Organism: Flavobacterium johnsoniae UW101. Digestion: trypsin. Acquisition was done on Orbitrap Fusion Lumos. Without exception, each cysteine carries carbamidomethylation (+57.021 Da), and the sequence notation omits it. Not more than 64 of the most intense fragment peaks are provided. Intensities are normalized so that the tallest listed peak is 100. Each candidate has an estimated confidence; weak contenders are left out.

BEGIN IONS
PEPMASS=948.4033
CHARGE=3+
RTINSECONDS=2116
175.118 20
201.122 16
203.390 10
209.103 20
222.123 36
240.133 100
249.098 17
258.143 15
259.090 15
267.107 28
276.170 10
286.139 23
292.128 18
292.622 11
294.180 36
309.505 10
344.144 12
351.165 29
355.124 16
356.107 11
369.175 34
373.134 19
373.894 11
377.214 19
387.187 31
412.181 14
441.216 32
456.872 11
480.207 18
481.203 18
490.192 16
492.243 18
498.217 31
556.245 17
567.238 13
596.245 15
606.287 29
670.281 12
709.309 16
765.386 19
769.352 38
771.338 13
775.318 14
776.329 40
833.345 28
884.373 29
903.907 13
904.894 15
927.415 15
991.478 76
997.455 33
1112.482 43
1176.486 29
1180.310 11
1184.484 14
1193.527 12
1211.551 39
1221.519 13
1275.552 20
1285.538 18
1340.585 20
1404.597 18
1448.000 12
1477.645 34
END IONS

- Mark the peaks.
  294.180,y2
441.216,y3
556.245,y4
670.281,y5
833.345,y6
1176.486,y9
1275.552,y10
1404.597,y11
771.338,y12^2
258.143,b2
387.187,b3
276.170,y2-H2O
492.243,y4-CH4SO
606.287,y5-CH4SO
769.352,y6-CH4SO
884.373,y7-CH4SO
997.455,y8-CH4SO
1112.482,y9-CH4SO
1211.551,y10-CH4SO
240.133,b2-H2O
369.175,b3-H2O
498.217,b4-H2O
775.318,b6-H2O
1285.538,b10-NH3
776.329,b12-NH3^2
344.144,EVD internal
355.124,EEN-H2O internal
373.134,EEN internal
481.203,HEVD internal

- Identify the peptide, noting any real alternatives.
  EKEENYYQFAHEVDLDYNDM[+15.9949]FK
Probability: 99%

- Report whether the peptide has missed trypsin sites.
  1: after K2.

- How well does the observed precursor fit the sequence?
  The theoretical m/z is 948.4096, which gives an error of -6.6 ppm.

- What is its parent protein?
  Nucleoid-associated protein (Fjoh_4924, A5FA46), residues 53 to 74.